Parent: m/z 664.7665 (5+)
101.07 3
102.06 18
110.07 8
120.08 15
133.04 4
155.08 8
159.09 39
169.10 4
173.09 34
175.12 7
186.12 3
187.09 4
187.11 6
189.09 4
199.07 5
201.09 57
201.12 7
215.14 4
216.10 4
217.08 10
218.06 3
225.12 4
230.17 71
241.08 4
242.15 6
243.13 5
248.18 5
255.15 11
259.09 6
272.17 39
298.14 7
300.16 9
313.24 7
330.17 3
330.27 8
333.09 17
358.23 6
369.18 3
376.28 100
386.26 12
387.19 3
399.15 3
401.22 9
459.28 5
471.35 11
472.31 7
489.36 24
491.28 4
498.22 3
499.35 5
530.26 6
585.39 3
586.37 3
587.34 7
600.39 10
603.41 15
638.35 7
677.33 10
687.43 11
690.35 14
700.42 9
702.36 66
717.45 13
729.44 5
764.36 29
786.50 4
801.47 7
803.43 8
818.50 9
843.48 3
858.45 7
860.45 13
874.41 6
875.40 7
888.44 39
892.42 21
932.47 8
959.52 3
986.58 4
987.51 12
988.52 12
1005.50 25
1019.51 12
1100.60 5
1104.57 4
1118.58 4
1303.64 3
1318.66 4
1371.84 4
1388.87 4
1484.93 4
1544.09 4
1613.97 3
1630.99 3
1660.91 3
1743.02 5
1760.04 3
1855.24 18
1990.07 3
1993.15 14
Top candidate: AEVSELK[TMT6plex]C[Carbamidomethyl]GDLEEELK[TMT6plex]NVTNNLK[TMT6plex]
Probability: 99%
Lower-ranked matches: -
Molecular formula: C134[13C]12H246N33[15N]3O48S
Backbone bonds with an ion: 13 of 22
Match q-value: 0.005
Organism: Homo sapiens
Measured neutral mass: 3318.796 Da
Residues the ladder does not order: A1-E2, E5-K7, C8-D10, L11-E12, E14-L15, K16-V18
Fragment annotation: 102.06 is imm(E), 133.04 is imm(C(cam)), 173.09 is a2, 201.09 is b2, 230.17 is intact tag, 300.16 is b3, 330.17 is int(SEL), 333.09 is int(C[Carbamidomethyl]GD), 369.18 is b4-H2O, 376.28 is y1, 387.19 is b4, 471.35 is y2-H2O, 489.36 is y2, 498.22 is b5-H2O, 585.39 is y3-H2O, 586.37 is y3-NH3, 600.39 is int(ELK[TMT6plex]), 603.41 is y3, 687.43 is int(SELK[TMT6plex]), 690.35 is int(K[TMT6plex]C[Carbamidomethyl]GD), 700.42 is y4-NH3, 717.45 is y4, 729.44 is int(EELK[TMT6plex]), 801.47 is y5-NH3, 818.50 is y5, 986.58 is b7, 1318.66 is b10, 1371.84 is y8-NH3, 1388.87 is y8, 1484.93 is y9-NH3, 1613.97 is y10-NH3, 1630.99 is y10, 1743.02 is y11-NH3, 1760.04 is y11

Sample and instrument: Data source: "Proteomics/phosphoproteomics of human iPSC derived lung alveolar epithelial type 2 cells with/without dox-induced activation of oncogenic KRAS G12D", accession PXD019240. Taxon: Homo sapiens. Conditions of this sample: strain: iPSC line with NKX2-1 GFP and SFTPC tdTomato reporters; material: iPSC-derived alveolar epithelial type 2 cells; genotype: doxycycline-inducible KRAS G12D in AAVS1; extract: whole proteome; tmt mix: doxycycline vs vehicle. The protein sample was treated with trypsin for digestion. Instrument: Q Exactive HF-X. Processing: isotope clusters collapsed and converted to charge 1; other peaks left as measured.